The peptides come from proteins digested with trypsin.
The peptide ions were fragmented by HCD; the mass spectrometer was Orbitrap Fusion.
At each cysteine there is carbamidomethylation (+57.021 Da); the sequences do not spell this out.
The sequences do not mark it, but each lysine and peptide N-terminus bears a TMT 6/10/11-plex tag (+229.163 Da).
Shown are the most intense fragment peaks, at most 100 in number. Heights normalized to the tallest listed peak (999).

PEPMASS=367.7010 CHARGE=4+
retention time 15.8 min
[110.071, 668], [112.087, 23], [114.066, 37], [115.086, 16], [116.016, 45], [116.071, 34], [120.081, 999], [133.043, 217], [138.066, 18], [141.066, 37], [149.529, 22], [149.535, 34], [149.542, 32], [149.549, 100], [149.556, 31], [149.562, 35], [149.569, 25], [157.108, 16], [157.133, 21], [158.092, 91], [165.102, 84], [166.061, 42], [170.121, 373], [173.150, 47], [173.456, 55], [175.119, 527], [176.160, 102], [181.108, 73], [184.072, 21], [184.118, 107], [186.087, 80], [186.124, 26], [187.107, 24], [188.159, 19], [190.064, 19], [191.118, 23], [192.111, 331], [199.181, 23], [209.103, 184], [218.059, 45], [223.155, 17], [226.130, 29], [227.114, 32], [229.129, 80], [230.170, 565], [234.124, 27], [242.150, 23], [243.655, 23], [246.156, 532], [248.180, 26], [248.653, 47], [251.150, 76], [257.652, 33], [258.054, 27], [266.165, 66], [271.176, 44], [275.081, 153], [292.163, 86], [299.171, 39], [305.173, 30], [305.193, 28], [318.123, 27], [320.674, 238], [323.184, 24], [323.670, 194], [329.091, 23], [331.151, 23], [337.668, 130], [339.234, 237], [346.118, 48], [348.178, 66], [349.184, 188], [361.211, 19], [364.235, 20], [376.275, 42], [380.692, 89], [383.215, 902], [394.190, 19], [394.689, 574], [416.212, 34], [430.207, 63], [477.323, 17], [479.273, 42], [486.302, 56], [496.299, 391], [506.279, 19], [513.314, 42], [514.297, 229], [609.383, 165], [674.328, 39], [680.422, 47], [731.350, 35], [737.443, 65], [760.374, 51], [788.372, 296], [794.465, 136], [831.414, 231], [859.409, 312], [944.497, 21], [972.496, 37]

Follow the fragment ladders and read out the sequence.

Taking the precursor at m/z 367.7010 with its charge of 4+, we get a neutral mass of 1466.775 Da.

From the C-terminus, the y series, with water plus one proton (19.018) as its origin:
y1 175.119: +156.101 = R
y2 246.156: +71.037 = A
y3 383.215: +137.059 = H
y4 496.299: +113.084 = L/I
y5 609.383: +113.084 = L/I
y6 680.422: +71.039 = A
y7 737.443: +57.021 = G
y8 794.465: +57.022 = G
Subtracting the last y ion from MH+: 673.32 = a gap, not read here

The b series is read from the N-terminus and starts from a proton (1.007):
b2 514.297: +513.290 = a gap that fits F + H, after taking off the terminal +229.16 (order open)
b3 674.328: +160.031 = C(+57.02)
b4 731.350: +57.022 = G
b5 788.372: +57.022 = G
b6 859.409: +71.037 = A
b7 972.496: +113.087 = L/I

Combined: [gap 513.290]CGGALLHAR. These steps give only the mass of each gap. L = Leu or Ile.

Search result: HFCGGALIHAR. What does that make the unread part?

513.290 Da is (tmt)-HF, whose residues add up to 513.290.
Its calculated mass is 1466.777 Da, and the precursor gives 1466.775.

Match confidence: 0.99
Peak assignments: y1 = 175.119 | y2 = 246.156 | y3 = 383.215 | y3^2+ = 192.111 | y4 = 496.299 | y4^2+ = 248.653 | y5 = 609.383 | y5^2+ = 305.193 | y6 = 680.422 | y7 = 737.443 | y8 = 794.465 | b1^2+ = 184.118 | b2 = 514.297 | b2^2+ = 257.652 | b3 = 674.328 | b3^2+ = 337.668 | b4 = 731.350 | b5 = 788.372 | b5^2+ = 394.689 | b6 = 859.409 | b6^2+ = 430.207 | b7 = 972.496 | y1-H2O = 157.108 | y1-NH3 = 158.092 | y2-NH3 = 229.129 | y4-NH3 = 479.273 | a1 = 339.234 | a2 = 486.302 | a5 = 760.374 | a6 = 831.414 | a7 = 944.497 | internal-HA-CO = 181.108 | internal-GGA = 186.087 | internal-CG-CO = 190.064 | internal-HA = 209.103 | internal-CG = 218.059 | internal-IH-CO = 223.155 | internal-GAL = 242.150 | internal-IH = 251.150 | internal-CGG = 275.081 | internal-GGAL = 299.171 | internal-CGGA = 346.118 | internal-LIH = 364.235 | H immonium = 110.071 | R-NH3 immonium = 112.087 | F immonium = 120.081 | C(cam) immonium = 133.043 | tag ion = 230.170